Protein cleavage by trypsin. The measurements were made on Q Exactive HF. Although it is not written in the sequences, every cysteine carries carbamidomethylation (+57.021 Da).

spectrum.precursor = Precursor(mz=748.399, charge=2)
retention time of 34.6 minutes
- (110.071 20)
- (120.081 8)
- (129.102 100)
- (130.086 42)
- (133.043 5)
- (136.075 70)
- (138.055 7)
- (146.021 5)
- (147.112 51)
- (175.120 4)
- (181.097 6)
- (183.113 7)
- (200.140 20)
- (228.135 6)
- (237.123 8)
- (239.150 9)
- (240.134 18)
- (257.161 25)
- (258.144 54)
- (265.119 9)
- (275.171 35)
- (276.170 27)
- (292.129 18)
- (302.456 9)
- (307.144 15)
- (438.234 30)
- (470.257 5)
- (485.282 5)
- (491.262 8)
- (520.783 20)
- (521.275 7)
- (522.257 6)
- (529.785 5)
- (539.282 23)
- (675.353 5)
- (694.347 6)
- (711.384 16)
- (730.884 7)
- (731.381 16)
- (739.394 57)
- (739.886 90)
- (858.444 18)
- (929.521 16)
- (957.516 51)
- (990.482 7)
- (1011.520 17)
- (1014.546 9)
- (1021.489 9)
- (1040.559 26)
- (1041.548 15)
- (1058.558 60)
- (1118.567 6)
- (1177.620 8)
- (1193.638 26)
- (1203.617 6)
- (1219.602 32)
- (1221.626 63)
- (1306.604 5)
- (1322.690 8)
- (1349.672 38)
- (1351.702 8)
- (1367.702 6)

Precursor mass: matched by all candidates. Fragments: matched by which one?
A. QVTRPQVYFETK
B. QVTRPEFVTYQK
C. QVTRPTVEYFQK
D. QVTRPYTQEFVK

QVTRPEFVTYQK, option B. A count of matched b and y ions gives 6 for A, 15 for B, 8 for C and 6 for D.

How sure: very high
Peak identities: 120.081 [Imm-F], 129.102 [y(1)-H2O], 130.086 [y(1)-NH3], 136.075 [Imm-Y], 147.112 [y(1)], 200.140 [a(2)], 228.135 [b(2)], 237.123 [int TY-CO], 257.161 [y(2)-H2O], 258.144 [y(2)-NH3], 265.119 [int TY], 275.171 [y(2)], 292.129 [int YQ], 438.234 [y(3)], 470.257 [b(8)-H2O 2+], 485.282 [b(4)], 520.783 [b(9)-H2O 2+], 521.275 [y(4)-H2O], 522.257 [y(4)-NH3], 529.785 [b(9) 2+], 539.282 [y(4)], 675.353 [b(11) 2+], 694.347 [b(6)-NH3], 711.384 [b(6)], 739.394 [precursor-H2O 2+], 739.886 [precursor-NH3 2+], 858.444 [b(7)], 929.521 [a(8)], 957.516 [b(8)], 1011.520 [y(8)], 1040.559 [b(9)-H2O], 1041.548 [b(9)-NH3], 1058.558 [b(9)], 1193.638 [a(10)], 1203.617 [b(10)-H2O], 1221.626 [b(10)], 1349.672 [b(11)]